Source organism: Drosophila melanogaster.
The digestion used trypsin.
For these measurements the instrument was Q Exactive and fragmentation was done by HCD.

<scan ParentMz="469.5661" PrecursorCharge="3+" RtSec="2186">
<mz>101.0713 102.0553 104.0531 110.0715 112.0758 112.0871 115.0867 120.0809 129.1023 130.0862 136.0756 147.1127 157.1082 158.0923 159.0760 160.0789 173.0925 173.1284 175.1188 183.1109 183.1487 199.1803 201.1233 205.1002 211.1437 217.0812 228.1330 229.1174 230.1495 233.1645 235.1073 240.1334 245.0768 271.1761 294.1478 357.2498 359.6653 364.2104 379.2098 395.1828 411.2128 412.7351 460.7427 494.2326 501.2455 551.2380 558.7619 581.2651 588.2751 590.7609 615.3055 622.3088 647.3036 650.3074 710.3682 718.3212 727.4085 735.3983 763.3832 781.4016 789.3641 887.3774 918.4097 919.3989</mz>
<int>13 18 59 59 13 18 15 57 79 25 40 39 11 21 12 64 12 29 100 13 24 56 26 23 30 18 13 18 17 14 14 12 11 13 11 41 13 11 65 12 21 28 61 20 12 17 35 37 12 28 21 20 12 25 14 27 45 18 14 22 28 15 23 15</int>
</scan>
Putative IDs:
#1 LLDEDIREEM[+15.9949]K, 90%
Formula: C58H99N15O23S; Theoretical neutral mass: 1405.6759 Da; Precursor error: +0.4 ppm; Matched intensity: 26%; Backbone bonds with an ion: 5 of 10; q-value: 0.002
Peak identities: [(102.0553, "immonium E"), (104.0531, "immonium M"), (112.0871, "immonium R-NH3"), (129.1023, "y1-H2O"), (130.0862, "y1-NH3"), (147.1127, "y1"), (199.1803, "a2"), (230.1495, "y2-CH4SO"), (294.1478, "y2"), (411.2128, "y6^2"), (558.7619, "y9-CH4SO^2"), (590.7609, "y9^2"), (615.3055, "y10-CH4SO^2"), (647.3036, "y10^2")]